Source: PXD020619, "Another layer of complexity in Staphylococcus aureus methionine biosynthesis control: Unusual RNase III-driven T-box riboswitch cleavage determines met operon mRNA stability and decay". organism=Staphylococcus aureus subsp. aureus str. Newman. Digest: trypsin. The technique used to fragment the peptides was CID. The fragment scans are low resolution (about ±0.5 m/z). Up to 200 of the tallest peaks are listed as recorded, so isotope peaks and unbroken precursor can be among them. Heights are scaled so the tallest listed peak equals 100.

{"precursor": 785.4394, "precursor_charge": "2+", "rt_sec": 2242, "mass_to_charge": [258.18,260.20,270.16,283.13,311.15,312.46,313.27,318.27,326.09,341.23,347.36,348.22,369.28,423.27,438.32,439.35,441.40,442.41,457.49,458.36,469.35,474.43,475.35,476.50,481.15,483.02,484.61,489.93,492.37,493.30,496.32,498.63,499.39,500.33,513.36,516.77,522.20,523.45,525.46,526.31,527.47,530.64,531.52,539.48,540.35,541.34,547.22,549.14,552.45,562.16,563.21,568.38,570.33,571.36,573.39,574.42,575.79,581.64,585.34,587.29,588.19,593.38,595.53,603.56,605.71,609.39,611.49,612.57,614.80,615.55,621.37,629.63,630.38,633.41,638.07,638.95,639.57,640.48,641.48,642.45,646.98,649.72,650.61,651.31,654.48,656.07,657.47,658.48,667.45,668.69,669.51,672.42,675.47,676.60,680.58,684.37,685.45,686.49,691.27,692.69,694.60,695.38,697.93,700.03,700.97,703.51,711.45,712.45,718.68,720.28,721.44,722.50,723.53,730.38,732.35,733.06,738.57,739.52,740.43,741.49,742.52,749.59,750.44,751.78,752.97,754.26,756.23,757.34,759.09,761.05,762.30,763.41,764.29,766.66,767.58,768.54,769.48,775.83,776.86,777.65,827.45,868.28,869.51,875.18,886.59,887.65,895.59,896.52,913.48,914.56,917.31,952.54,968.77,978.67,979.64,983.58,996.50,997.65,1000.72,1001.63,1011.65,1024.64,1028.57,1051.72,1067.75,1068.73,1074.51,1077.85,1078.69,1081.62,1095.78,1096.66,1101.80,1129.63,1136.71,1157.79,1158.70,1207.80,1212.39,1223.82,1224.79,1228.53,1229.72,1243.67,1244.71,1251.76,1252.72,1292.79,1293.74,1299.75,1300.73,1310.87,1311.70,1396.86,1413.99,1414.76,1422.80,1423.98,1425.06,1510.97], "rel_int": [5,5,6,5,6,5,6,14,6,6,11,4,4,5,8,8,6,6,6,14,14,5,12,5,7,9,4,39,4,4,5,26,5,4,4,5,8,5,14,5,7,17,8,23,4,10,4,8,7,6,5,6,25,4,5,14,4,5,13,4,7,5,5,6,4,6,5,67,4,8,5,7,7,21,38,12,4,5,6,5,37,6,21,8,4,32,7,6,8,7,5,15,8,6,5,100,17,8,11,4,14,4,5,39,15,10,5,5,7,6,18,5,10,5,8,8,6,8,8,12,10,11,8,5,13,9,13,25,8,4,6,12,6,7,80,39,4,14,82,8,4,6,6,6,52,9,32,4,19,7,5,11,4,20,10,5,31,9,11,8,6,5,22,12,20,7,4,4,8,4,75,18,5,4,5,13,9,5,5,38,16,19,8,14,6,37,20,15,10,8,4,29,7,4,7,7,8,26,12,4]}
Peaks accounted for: 260.20 y2 | 347.36 y3 | 475.35 y4 | 574.42 y5 | 675.47 y6 | 886.59 y8 | 1000.72 y9 | 469.35 b4 | 570.33 b5 | 684.37 b6 | 895.59 b8 | 996.50 b9 | 1095.78 b10 | 1223.82 b11 | 612.57 b11 2+ | 1310.87 b12 | 656.07 b12 2+ | 1423.98 b13 | 458.36 y4-NH3 | 552.45 b5-H2O | 667.45 b6-NH3 | 978.67 b9-H2O | 1078.69 b10-NH3 | 1292.79 b12-H2O | 441.40 a4 | 776.86 precursor-H2O 2+ | 571.36 b5 M+1 | 685.45 b6 M+1 | 887.65 y8 M+1 | 896.52 b8 M+1 | 997.65 b9 M+1 | 1001.63 y9 M+1 | 1096.66 b10 M+1 | 1224.79 b11 M+1 | 1311.70 b12 M+1 | 1425.06 b13 M+1
ID: RQAITNPNTVQSIK
Confidence: 99%
Alternative assignments: nothing close
Mods: none
Bond coverage: 9 of 13
Source protein: Chaperone protein DnaK (dnaK, A6QHC3)
Location: 55-68
Taxon: Staphylococcus aureus
Precursor neutral mass: 1568.864 Da
Order taken from the database: R1-I4, P7-N8